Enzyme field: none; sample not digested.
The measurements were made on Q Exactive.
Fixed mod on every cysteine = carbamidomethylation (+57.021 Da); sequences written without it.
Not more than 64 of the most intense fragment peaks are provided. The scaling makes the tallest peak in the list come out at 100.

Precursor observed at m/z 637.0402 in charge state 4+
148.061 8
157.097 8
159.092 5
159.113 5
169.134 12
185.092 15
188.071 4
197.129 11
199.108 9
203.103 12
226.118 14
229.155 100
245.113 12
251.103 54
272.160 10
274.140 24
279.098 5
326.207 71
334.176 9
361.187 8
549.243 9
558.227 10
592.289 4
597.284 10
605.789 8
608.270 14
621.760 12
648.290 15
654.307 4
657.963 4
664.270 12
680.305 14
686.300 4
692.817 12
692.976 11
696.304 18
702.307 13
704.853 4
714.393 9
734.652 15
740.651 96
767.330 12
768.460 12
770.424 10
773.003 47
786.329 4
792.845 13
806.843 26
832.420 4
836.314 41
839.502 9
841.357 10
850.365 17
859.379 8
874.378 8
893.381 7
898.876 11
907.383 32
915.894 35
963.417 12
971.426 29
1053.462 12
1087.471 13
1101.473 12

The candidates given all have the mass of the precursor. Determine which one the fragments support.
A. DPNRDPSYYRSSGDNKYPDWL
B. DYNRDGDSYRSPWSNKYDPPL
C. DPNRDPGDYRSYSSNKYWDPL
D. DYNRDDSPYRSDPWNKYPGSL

Selected: B, DYNRDGDSYRSPWSNKYDPPL.

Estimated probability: 0.99
What each peak is:
229.16  y(2)
326.21  y(3)
279.10  b(2)
549.24  b(4)
664.27  b(5)
836.31  b(7)
621.76  b(10)²⁺
806.84  b(13)²⁺
850.37  b(14)²⁺
907.38  b(15)²⁺
971.43  b(16)²⁺
702.31  b(17)³⁺
740.65  b(18)³⁺
773.00  b(19)³⁺
841.36  b(14)-H2O²⁺
1101.47  b(18)-H2O²⁺
251.10  a(2)
157.10  int SP-CO
185.09  int SP
159.09  immonium W